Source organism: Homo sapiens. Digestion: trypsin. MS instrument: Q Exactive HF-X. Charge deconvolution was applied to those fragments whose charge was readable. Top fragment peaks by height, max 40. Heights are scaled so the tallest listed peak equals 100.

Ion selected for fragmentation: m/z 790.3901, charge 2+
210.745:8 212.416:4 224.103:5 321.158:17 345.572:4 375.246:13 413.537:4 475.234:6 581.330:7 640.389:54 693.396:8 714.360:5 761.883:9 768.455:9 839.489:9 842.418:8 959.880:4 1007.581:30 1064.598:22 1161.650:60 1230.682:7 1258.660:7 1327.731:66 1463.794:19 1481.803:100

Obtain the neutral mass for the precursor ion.
Take the m/z, subtract 1.00728, multiply what remains by 2, and you get 1578.766 Da.

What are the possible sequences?
GPPS(ph)PGPAAQPPAPPR(+6)
Confidence: 99%

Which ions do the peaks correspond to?
321.158: b4-H3PO4 | 375.246: y3 | 475.234: b6-H3PO4 | 581.330: y12^2 | 640.389: y6 | 714.360: b9-H3PO4 | 761.883: y15^2 | 768.455: y7 | 839.489: y8 | 842.418: b10-H3PO4 | 1007.581: y10 | 1064.598: y11 | 1161.650: y12 | 1230.682: y13-H3PO4 | 1327.731: y14-H3PO4

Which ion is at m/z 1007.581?
For m/z 1007.581, the assignment is y10: the last 10 residues (PAAQPPAPPR), charge 1+.

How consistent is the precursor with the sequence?
The calculated value is m/z 790.3898, and the resulting error is +0.3 ppm.

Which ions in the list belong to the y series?
y3, y6, y7, y8, y10, y11, y12 and y15.

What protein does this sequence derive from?
Selenoprotein N (SELENON, Q9NZV5), residues 10 to 25.